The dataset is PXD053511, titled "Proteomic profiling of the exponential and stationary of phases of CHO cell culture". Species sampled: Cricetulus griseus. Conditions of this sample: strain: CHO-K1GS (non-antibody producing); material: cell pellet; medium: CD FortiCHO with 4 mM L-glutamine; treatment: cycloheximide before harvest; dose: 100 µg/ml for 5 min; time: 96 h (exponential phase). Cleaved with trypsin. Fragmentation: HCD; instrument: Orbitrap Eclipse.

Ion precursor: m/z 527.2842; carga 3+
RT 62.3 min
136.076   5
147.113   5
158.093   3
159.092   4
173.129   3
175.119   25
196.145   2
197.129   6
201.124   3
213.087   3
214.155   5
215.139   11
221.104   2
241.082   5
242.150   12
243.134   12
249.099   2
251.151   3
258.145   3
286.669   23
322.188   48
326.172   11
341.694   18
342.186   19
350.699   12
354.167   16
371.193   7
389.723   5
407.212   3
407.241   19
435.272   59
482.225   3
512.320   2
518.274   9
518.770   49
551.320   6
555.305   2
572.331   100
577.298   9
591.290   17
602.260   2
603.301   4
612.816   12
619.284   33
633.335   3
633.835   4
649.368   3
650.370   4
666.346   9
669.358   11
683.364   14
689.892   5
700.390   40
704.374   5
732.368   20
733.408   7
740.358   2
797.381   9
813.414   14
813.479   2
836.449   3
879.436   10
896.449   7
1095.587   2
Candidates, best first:
1. LEIAGTVVGHWAGNR (99%)
Modifications: none
Chemical formula: C70H110N22O20
Calculated mass: 1578.8267 Da
Precursor mass error: +2.6 ppm
Explained intensity: 14%
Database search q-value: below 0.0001
Protein: Constitutive coactivator of PPAR-gamma-like protein 1 isoform X4 (Fam120a, A0A9J7FT24)
Location: 948-962
Neutral mass: 1578.831 Da
Residues the ladder does not order: L1-E2, G5-V7, W11-N14
Fragment ions:
175.119	y1
603.301	y5
740.358	y6
797.381	y7
896.449	y8
577.298	y11(2+)
612.816	y12(2+)
669.358	y13(2+)
243.134	b2
158.093	y1-NH3
215.139	a2
159.092	imm. W